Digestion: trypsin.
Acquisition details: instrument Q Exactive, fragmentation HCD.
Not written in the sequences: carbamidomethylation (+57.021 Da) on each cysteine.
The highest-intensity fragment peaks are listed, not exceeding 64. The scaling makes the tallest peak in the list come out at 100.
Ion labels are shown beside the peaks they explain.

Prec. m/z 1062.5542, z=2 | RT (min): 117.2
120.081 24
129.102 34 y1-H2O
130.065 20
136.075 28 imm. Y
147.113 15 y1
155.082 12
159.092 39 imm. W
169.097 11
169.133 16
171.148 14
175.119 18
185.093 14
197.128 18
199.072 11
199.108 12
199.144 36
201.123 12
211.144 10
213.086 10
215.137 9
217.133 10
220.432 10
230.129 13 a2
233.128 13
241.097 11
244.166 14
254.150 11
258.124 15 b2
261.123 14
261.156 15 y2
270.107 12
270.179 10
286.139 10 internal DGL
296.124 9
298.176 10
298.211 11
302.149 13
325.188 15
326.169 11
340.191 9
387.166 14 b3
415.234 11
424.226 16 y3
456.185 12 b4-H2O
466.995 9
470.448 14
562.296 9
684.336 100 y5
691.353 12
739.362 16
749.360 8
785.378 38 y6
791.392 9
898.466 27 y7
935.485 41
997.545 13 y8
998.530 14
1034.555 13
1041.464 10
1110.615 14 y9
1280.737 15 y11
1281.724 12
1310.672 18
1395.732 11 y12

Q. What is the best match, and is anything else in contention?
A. WAESVGVDGLLVITPYYNK, near certain, 99%

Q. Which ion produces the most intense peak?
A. m/z 684.336 is labelled y5, which refers to the last 5 residues (PYYNK), charge 1+.